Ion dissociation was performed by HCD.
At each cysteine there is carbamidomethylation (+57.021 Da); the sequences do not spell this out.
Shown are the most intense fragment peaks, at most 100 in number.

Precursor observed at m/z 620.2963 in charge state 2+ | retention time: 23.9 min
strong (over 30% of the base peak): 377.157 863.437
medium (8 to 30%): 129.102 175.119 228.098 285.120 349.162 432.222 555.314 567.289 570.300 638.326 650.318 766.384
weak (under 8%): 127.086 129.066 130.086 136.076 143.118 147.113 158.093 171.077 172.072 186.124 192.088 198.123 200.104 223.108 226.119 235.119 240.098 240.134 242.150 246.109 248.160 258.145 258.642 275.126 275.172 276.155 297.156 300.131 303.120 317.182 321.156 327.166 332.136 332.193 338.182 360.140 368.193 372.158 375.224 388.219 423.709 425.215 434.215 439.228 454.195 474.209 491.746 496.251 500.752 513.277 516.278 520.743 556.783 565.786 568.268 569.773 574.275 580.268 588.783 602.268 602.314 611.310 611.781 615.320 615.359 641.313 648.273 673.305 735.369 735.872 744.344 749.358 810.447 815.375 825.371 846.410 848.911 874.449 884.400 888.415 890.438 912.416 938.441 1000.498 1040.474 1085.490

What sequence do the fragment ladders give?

From precursor m/z 620.2963 and charge 2+, the neutral mass comes to 1238.578 Da.

y series, reading in from the C-terminus, initial value water plus a proton (19.018):
y1 175.119: +156.101 = R
y2 338.182: +163.063 = Y
y3 425.215: +87.033 = S
y4 496.251: +71.036 = A
y5 567.289: +71.038 = A
y6 638.326: +71.037 = A
y7 766.384: +128.058 = Q
y8 863.437: +97.053 = P
y9 1000.498: +137.061 = H
The gap from the last y ion to the whole peptide (MH+) is 239.09, which corresponds to a gap that this step does not resolve

We read the b series from the N-terminus, starting from a proton (1.007):
b? 240.098: +239.091 = a gap that this step does not resolve
b? 377.157: +137.059 = H
b? 474.209: +97.052 = P
b? 602.268: +128.059 = Q
b? 673.305: +71.037 = A
b? 744.344: +71.039 = A
b? 815.375: +71.031 = A
Last b -> MH+ - H2O (whole peptide): 406.20 = a gap that this step does not resolve

Combined: [239.091]HPQAAASYR. These steps give only the mass of each gap.

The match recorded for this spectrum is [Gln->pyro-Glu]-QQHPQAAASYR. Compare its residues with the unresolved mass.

The gap of 239.091 is [Gln->pyro-Glu]-QQ, calculated 239.091.
Its calculated mass is 1238.579 Da, and the precursor gives 1238.578.

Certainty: 99%
Interpreted peaks:
* 136.076 = immonium Y
* 158.093 = y1-NH3
* 175.119 = y1
* 198.123 = internal-PQ-CO
* 200.104 = internal-QA
* 226.119 = internal-PQ
* 235.119 = internal-HP
* 240.098 = b2
* 297.156 = internal-PQA
* 321.156 = y2-NH3
* 338.182 = y2
* 349.162 = a3
* 368.193 = internal-PQAA
* 377.157 = b3
* 423.709 = y8-NH3++
* 425.215 = y3
* 432.222 = y8++
* 434.215 = internal-HPQA
* 439.228 = internal-PQAAA
* 474.209 = b4
* 491.746 = y9-H2O++
* 496.251 = y4
* 500.752 = y9++
* 567.289 = y5
* 574.275 = a5
* 602.268 = b5
* 611.781 = parent-NH3++
* 638.326 = y6
* 673.305 = b6
* 744.344 = b7
* 749.358 = y7-NH3
* 766.384 = y7
* 815.375 = b8
* 846.410 = y8-NH3
* 863.437 = y8
* 884.400 = b9-H2O
* 1000.498 = y9